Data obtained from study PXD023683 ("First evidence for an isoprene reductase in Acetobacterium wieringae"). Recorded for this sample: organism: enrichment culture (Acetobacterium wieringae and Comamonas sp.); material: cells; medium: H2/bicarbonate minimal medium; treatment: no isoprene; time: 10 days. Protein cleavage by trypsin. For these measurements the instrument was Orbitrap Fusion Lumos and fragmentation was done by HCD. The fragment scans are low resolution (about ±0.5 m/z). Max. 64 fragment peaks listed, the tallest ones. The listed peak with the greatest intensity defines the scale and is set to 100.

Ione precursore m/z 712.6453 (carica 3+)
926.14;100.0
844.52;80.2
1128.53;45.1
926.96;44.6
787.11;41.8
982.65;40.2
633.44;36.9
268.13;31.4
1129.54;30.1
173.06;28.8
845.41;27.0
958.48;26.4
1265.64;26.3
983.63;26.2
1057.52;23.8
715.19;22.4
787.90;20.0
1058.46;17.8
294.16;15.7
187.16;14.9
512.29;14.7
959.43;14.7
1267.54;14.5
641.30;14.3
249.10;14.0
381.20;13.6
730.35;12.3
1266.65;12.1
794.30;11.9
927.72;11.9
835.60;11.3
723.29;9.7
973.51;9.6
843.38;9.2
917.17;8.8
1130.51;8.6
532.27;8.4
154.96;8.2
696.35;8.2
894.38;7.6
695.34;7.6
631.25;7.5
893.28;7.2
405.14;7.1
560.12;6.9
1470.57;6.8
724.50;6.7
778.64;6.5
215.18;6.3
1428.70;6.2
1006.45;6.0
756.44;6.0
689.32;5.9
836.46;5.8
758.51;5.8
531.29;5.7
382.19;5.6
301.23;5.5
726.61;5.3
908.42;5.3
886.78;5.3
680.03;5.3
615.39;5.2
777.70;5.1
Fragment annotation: 926.14 y16^2; 844.52 y15^2; 1128.53 y10; 787.11 y14^2; 982.65 y17^2; 633.44 y11^2; 268.13 b3-H2O; 1129.54 y10 iso1; 173.06 b2; 958.48 y8; 1265.64 y11; 1057.52 y9; 715.19 y12^2; 1058.46 y9 iso1; 294.16 y2; 512.29 y4; 959.43 y8 iso1; 641.30 y5; 381.20 y3; 1266.65 y11 iso1; 835.60 y15-H2O^2; 973.51 y17-H2O^2; 843.38 y7; 1428.70 y12; 756.44 y6; 689.32 y18^3; 758.51 y13^2; 531.29 b10-H2O^2
Interpretation: ATLYDGSYHAVDSDEMSFK 99%
Modified residues: none
Elemental formula: C93H134N22O34S
Calculated mass: 2134.9154 Da